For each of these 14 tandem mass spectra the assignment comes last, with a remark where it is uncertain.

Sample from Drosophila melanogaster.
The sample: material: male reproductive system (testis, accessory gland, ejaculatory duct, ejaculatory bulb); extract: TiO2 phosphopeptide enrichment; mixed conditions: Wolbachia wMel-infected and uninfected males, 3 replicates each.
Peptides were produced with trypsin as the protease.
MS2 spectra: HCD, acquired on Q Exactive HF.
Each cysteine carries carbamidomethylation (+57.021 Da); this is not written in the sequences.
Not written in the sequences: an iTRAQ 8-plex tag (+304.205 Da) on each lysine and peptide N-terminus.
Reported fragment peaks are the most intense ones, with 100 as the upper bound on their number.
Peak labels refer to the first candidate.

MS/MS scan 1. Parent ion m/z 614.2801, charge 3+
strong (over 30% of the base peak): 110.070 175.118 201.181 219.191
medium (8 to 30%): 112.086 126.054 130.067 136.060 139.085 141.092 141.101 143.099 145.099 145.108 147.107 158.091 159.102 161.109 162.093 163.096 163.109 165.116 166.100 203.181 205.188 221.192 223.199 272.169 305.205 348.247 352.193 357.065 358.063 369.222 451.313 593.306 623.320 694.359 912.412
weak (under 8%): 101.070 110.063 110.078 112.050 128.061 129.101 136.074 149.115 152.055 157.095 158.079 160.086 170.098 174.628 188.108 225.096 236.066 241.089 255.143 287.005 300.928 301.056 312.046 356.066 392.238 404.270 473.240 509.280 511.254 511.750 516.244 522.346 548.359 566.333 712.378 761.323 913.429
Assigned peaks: 175.118 = y1 +R, 272.169 = y2 +P, 369.222 = y3 +P, 392.238 = b1 +S, 158.091 = y1-NH3, 255.143 = y2-NH3, 352.193 = y3-NH3, 509.280 = y5-H3PO4, 623.320 = y6-H3PO4, 694.359 = y7-H3PO4, 516.244 = b7-H2O 2+, 110.070 = Imm-H, 112.086 = Imm-R-NH3
Putative IDs:
1) SSNFGDHANAS(ph)PPR (confidence 0.98)

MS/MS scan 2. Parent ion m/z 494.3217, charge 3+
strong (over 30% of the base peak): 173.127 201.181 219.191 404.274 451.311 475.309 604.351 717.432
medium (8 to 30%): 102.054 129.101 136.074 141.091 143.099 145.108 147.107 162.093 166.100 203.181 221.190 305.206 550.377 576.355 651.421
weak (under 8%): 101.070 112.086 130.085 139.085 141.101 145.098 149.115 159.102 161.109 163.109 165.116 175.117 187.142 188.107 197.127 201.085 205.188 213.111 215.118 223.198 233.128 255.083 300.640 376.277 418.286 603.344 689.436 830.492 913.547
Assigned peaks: 451.311 = y1 +K, 550.377 = y2 +V, 651.421 = y3 +T, 404.274 = b1 +V, 475.309 = b2 +A, 604.351 = b3 +E, 717.432 = b4 +I, 913.547 = b6-H2O, 376.277 = a1, 576.355 = a3, 689.436 = a4, 201.085 = internal AE, 102.054 = Imm-E, 305.206 = intact tag
Putative IDs:
1) VAEILTVK (confidence 0.99)

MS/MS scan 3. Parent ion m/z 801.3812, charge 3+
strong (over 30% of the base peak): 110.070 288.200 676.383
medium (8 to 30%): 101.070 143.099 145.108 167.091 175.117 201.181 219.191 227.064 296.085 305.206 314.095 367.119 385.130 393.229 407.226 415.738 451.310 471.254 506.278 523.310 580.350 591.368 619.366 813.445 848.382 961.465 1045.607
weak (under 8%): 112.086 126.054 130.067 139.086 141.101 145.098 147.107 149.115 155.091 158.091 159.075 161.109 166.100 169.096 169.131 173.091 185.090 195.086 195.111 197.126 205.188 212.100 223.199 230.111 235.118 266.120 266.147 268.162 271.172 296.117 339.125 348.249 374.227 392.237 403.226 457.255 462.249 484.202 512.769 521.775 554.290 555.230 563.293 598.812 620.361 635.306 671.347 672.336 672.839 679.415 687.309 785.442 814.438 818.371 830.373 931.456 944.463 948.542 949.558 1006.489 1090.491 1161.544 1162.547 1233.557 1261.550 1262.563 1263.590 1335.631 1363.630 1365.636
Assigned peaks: 175.117 = y1 +R, 288.200 = y2 +L, 403.226 = y3 +D, 635.306 = y5 +MT, 392.237 = b1 +S, 506.278 = b2 +N, 619.366 = b3 +I, 676.383 = b4 +G, 813.445 = b5 +H, 407.226 = b5 2+, 471.254 = b6 2+ +Q, 521.775 = b7 2+ +T, 672.336 = b10 2+ +TAE, 158.091 = y1-NH3, 271.172 = y2-NH3, 848.382 = y8-H3PO4, 961.465 = y9-H3PO4, 1090.491 = y10-H3PO4, 1161.544 = y11-H3PO4, 1363.630 = y13-H3PO4, 462.249 = b6-H2O 2+, 512.769 = b7-H2O 2+, 563.293 = b8-H2O 2+, 598.812 = b9-H2O 2+, 591.368 = a3, 167.091 = internal GH-CO, 173.091 = internal TA, 195.086 = internal GH, 212.100 = internal QT-H2O, 230.111 = internal QT, 266.120 = internal HQ, 101.070 = Imm-Q, 110.070 = Imm-H, 112.086 = Imm-R-NH3, 672.839 = b10 2+ M+1, 1162.547 = y11-H3PO4 M+1
Putative IDs:
1) SNIGHQTTAELGSS(ph)MTDLR (confidence 0.50)
2) SNIGHQTTAELGS(ph)SMTDLR (confidence 0.45)
The doubt is over which residue is modified.

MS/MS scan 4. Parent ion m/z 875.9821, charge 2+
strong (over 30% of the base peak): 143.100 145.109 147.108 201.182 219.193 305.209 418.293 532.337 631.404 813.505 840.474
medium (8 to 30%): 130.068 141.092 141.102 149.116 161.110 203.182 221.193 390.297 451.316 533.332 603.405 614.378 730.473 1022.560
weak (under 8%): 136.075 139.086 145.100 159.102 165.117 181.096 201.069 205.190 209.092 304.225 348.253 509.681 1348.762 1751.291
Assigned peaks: 451.316 = y1 +K, 614.378 = y2 +Y, 840.474 = y4 +PE, 418.293 = b1 +I, 532.337 = b2 +N, 631.404 = b3 +V, 730.473 = b4 +V, 813.505 = b5-H3PO4, 390.297 = a1, 603.405 = a3, 136.075 = Imm-Y, 305.209 = intact tag
Putative IDs:
1) INVVT(ph)PEYK (confidence 0.99)

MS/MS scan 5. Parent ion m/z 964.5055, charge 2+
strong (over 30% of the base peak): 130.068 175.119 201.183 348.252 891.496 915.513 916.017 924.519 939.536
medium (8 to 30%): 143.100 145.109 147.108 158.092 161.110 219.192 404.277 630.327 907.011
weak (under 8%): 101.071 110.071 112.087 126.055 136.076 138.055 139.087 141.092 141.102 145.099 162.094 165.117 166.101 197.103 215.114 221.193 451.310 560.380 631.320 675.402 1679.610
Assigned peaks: 175.119 = y1 +R, 630.327 = y6, 939.536 = y9 +PVI, 404.277 = b1 +V, 560.380 = b2 +R, 675.402 = b3 +D, 158.092 = y1-NH3, 215.114 = y2-NH3, 891.496 = b5-H3PO4, 915.513 = p-H3PO4 2+, 101.071 = Imm-Q, 112.087 = Imm-R-NH3, 916.017 = p-H3PO4 2+ M+1
Putative IDs:
1) VRDFS(ph)PVIGQNVGR (confidence 0.90)

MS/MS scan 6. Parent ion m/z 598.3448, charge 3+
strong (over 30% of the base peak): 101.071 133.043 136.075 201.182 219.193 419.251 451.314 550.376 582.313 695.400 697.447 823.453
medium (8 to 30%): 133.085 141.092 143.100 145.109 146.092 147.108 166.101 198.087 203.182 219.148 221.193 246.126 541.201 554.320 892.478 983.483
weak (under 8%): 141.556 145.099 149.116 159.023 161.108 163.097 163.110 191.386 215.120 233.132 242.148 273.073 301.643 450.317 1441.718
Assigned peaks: 451.314 = y1 +K, 550.376 = y2 +V, 697.447 = y3 +F, 419.251 = b1 +N, 582.313 = b2 +Y, 695.400 = b3 +I, 823.453 = b4 +Q, 983.483 = b5 +C, 554.320 = a2, 242.148 = internal IQ, 101.071 = Imm-Q, 133.043 = Imm-C(cam), 136.075 = Imm-Y
Putative IDs:
1) NYIQCIFVK (confidence 0.99)

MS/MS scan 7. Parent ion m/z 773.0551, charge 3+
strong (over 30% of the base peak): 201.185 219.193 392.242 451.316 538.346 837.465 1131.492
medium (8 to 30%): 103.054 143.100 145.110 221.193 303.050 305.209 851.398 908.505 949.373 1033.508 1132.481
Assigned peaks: 451.316 = y1 +K, 538.346 = y2 +S, 837.465 = y5 +GNQ, 908.505 = y6 +A, 392.242 = b1 +S, 949.373 = b6, 851.398 = b6-H3PO4, 1131.492 = b8-H2O, 305.209 = intact tag
Putative IDs:
1) SSS(ph)TSDLSFIAGNQSK (confidence 0.30)
2) SS(ph)STSDLSFIAGNQSK (confidence 0.25)
3) SSST(ph)SDLSFIAGNQSK (confidence 0.15)
4) SSSTS(ph)DLSFIAGNQSK (confidence 0.15)
The doubt is over which residue is modified.

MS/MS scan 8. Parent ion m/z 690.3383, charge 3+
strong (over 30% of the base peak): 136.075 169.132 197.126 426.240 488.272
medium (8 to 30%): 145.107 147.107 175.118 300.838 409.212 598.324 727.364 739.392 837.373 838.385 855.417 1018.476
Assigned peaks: 175.118 = y1 +R, 426.240 = y4 +PGP, 598.324 = y6 +TA, 727.364 = y7 +E, 855.417 = y8 +Q, 1018.476 = y9 +Y, 409.212 = y4-NH3, 838.385 = y8-NH3, 488.272 = b2-H3PO4, 837.373 = b5-H2O, 169.132 = internal PV-CO, 197.126 = internal PV, 136.075 = Imm-Y
Putative IDs:
1) NS(ph)PATPVYQETAPGPR (confidence 0.85)

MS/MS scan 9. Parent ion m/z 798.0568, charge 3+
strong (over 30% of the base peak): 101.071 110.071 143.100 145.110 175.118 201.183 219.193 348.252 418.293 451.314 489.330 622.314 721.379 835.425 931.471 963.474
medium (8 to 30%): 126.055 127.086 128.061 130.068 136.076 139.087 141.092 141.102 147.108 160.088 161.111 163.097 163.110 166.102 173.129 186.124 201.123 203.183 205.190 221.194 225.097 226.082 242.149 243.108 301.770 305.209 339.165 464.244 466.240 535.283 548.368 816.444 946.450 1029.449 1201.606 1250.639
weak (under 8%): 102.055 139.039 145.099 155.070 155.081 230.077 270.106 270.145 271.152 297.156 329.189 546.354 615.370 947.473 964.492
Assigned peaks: 175.118 = y1 +R, 464.244 = y4 +STT, 535.283 = y5 +A, 622.314 = y6 +S, 721.379 = y7 +V, 835.425 = y8 +N, 963.474 = y9 +Q, 1250.639 = y12 +SSL, 418.293 = b1 +L, 489.330 = b2 +A, 546.354 = b3 +G, 1029.449 = b7, 946.450 = y9-NH3, 615.370 = b4-H3PO4, 816.444 = b6-H3PO4, 931.471 = b7-H3PO4, 101.071 = Imm-Q, 305.209 = intact tag
Putative IDs:
1) LAGS(ph)SNDLSSLQNVSASTTR (confidence 0.70)
2) LAGSS(ph)NDLSSLQNVSASTTR (confidence 0.25)
The doubt is over which residue is modified.

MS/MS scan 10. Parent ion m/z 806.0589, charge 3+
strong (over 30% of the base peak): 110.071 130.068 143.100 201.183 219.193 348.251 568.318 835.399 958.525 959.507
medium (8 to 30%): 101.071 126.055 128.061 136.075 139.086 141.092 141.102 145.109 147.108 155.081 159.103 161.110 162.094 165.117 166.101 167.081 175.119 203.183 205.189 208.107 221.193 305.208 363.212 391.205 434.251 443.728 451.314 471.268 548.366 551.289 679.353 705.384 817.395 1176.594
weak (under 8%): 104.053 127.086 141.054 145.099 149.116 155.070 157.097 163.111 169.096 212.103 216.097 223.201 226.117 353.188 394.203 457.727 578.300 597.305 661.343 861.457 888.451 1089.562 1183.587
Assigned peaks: 175.119 = y1 +R, 471.268 = y4 +PAQ, 568.318 = y5 +P, 705.384 = y6 +H, 353.188 = y6 2+, 861.457 = y8 +GV, 958.525 = y9 +P, 1089.562 = y10 +M, 1176.594 = y11 +S, 434.251 = b1 +E, 578.300 = b3 +SG, 679.353 = b4 +T, 551.289 = y5-NH3, 817.395 = y15-NH3 2+, 661.343 = b4-H2O, 835.399 = b6-H3PO4, 391.205 = internal PGVH, 101.071 = Imm-Q, 104.053 = Imm-M, 110.071 = Imm-H
Putative IDs:
1) ESGTSS(ph)PPLSMPGVHPPAQR (confidence 0.70)
2) ESGTS(ph)SPPLSMPGVHPPAQR (confidence 0.30)
The doubt is over which residue is modified.

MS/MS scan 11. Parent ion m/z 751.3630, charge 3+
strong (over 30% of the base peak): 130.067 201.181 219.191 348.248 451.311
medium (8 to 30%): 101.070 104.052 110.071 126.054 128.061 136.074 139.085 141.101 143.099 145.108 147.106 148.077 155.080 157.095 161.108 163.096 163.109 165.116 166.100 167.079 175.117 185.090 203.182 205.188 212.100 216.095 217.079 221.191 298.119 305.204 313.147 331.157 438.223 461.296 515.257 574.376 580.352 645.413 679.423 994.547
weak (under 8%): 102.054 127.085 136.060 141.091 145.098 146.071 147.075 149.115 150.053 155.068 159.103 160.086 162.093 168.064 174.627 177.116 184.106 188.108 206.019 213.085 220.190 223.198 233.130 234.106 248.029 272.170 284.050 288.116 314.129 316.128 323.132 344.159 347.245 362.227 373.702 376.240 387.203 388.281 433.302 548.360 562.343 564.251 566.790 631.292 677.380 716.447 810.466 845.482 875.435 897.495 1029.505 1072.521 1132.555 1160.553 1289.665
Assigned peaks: 451.311 = y1 +K, 580.352 = y2 +E, 679.423 = y3 +V, 810.466 = y4 +M, 897.495 = y5 +S, 994.547 = y6 +P, 677.380 = b3 +RSE, 564.251 = b7 2+, 433.302 = y1-H2O, 562.343 = y2-H2O, 373.702 = b4-H3PO4 2+, 875.435 = b5-H3PO4, 438.223 = b5-H3PO4 2+, 1029.505 = b7-H3PO4, 515.257 = b7-H3PO4 2+, 1160.553 = b8-H3PO4, 102.054 = Imm-E, 104.052 = Imm-M
Putative IDs:
1) RSES(ph)EPGMPSMVEK (confidence 0.85)

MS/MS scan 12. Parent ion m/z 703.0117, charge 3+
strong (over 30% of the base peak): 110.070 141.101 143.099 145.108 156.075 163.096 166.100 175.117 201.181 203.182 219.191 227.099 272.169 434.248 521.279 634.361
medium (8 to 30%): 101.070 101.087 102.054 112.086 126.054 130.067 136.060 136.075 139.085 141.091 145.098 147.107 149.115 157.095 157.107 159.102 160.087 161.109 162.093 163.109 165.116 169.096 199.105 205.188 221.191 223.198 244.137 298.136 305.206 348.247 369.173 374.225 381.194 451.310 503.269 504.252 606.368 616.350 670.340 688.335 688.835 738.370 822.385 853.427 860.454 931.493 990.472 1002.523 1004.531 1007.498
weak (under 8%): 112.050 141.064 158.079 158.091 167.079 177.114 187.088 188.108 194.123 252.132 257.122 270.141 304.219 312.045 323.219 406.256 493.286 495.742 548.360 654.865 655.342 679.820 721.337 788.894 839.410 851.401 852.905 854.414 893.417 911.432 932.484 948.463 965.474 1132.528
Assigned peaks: 175.117 = y1 +R, 434.248 = b1 +E, 521.279 = b2 +S, 634.361 = b3 +L, 860.454 = b5 +PE, 931.493 = b6 +A, 1002.523 = b7 +A, 157.107 = y1-H2O, 158.091 = y1-NH3, 244.137 = y2-H3PO4, 381.194 = y3-H3PO4, 738.370 = y7-H3PO4, 839.410 = y8-H3PO4, 1007.498 = y10-H3PO4, 504.252 = y10-H3PO4 2+, 688.335 = y14-H3PO4 2+, 503.269 = b2-H2O, 616.350 = b3-H2O, 406.256 = a1, 493.286 = a2, 606.368 = a3, 670.340 = p-H3PO4 3+, 252.132 = internal PAT-H2O, 270.141 = internal PAT, 298.136 = internal PEA, 369.173 = internal PEAA, 102.054 = Imm-E, 110.070 = Imm-H, 112.086 = Imm-R-NH3, 305.206 = intact tag, 688.835 = y14-H3PO4 2+ M+1
Putative IDs:
1) ESLPEAAPATGGSRHS(ph)R (confidence 0.95)

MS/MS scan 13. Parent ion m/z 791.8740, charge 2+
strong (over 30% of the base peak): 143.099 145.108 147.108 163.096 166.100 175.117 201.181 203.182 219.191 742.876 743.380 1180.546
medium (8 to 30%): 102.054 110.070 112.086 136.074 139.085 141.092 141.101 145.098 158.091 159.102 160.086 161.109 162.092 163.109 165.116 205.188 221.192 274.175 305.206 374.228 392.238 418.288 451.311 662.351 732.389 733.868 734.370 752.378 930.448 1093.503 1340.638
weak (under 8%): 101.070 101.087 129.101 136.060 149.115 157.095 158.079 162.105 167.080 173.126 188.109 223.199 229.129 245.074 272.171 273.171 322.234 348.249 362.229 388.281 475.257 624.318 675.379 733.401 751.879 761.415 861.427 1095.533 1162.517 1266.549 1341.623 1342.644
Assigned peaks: 175.117 = y1 +R, 475.257 = y5, 675.379 = y7 +SL, 732.389 = y8 +G, 861.427 = y9 +E, 392.238 = b1 +S, 1266.549 = b9, 158.091 = y1-NH3, 229.129 = y2-NH3, 930.448 = y10-H3PO4, 1093.503 = y11-H3PO4, 624.318 = b3-H3PO4, 742.876 = p-H3PO4 2+, 102.054 = Imm-E, 112.086 = Imm-R-NH3, 136.074 = Imm-Y, 743.380 = p-H3PO4 2+ M+1
Putative IDs:
1) SYS(ph)EGSLASAAR (confidence 0.98)

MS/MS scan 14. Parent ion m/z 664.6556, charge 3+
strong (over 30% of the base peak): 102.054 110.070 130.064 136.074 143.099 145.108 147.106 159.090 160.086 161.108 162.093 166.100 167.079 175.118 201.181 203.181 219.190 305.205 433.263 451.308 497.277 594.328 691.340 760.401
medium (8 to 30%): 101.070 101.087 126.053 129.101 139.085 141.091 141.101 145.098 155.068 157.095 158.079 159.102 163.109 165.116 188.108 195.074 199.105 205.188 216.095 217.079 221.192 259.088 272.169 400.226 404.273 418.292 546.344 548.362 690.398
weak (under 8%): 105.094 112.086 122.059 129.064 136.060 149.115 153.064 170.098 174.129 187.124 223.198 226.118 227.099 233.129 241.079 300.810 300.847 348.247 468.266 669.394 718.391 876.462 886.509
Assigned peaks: 175.118 = y1 +R, 400.226 = y3 +PQ, 497.277 = y4 +P, 594.328 = y5 +P, 433.263 = b1 +Q, 546.344 = b2 +I, 690.398 = b4 +SG, 876.462 = b5 +W, 760.401 = y7-H3PO4, 101.070 = Imm-Q, 102.054 = Imm-E, 112.086 = Imm-R-NH3, 159.090 = Imm-W
Putative IDs:
1) QISGWEEPS(ph)PPPQR (confidence 0.98)